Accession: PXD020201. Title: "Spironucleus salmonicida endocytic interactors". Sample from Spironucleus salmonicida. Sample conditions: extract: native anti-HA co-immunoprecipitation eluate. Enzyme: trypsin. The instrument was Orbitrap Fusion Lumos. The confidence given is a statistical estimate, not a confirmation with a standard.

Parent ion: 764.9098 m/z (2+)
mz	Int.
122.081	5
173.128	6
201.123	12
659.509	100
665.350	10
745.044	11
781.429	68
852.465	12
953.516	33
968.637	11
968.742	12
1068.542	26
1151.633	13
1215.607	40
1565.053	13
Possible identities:
  TVIFDTAPTGHTLR | 90%
Mods: none | Precursor mass error: +0.3 ppm | Explained intensity: 53% | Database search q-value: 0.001 | From protein: Arsenical pump-driving ATPase (SS50377_15431, V6LK67) | Observed mass: 1527.805 Da | Order not fixed by the main ion series: T1-V2, P8-R14
Fragment assignments: 781.429 y7, 1215.607 y11, 953.516 y9, 1068.542 y10, 852.465 y8, 201.123 b2, 173.128 a2